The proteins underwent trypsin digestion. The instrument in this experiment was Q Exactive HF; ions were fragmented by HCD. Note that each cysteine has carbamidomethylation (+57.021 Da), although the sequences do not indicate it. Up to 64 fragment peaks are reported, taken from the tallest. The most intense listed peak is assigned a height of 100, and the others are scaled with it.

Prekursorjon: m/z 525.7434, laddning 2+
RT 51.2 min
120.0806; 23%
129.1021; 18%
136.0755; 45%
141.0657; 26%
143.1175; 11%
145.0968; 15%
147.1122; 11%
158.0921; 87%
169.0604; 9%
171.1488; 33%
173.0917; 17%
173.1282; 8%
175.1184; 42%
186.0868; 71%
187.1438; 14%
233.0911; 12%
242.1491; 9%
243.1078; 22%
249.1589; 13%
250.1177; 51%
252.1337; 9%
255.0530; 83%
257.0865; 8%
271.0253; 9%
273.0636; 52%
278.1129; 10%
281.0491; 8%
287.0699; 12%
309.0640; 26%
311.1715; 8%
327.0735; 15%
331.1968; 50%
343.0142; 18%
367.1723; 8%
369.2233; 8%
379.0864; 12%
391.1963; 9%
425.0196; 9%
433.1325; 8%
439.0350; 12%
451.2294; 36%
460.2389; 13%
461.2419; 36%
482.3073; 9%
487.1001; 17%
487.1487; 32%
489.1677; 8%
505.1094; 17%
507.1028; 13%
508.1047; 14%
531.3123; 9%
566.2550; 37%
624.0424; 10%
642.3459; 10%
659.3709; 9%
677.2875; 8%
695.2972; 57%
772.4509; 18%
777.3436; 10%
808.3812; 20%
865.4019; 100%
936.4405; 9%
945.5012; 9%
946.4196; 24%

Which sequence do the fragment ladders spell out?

A neutral mass of 1049.472 Da follows from the precursor at m/z 525.7434 with charge 2+.

Reading from the C-terminal end, the y series starts at water plus a proton (19.018):
y1 175.1184: +156.1006 = R
y3 451.2294: +276.1110 = tentatively E + F, order unknown
y4 566.2550: +115.0256 = D
y5 695.2972: +129.0422 = E
y6 808.3812: +113.0840 = L/I
y7 865.4019: +57.0207 = G
y8 936.4405: +71.0386 = A
Subtracting the last y ion from MH+: 114.04 = N

With a proton (1.007) as the starting point, the b ladder from the N-terminus reads:
b2 186.0868: +185.0795 = tentatively A + N, or G + Q, order unknown
b3 243.1078: +57.0210 = G

These steps get as far as NAGLED{276.1110}R, leaving the gaps open. L is written for L/I.

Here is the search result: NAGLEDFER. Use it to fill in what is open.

FE accounts for the 276.1110 gap (calc. 276.111).
Its calculated mass is 1049.478 Da, and the precursor gives 1049.472.

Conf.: 99%
Identified fragments: {"865.4019": "y7", "158.0921": "a2", "186.0868": "b2", "695.2972": "y5", "175.1184": "y1", "566.2550": "y4", "451.2294": "y3", "120.0806": "imm(F)", "243.1078": "b3", "808.3812": "y6", "169.0604": "b2-NH3", "242.1491": "internal AGL", "936.4405": "y8", "677.2875": "y5-H2O"}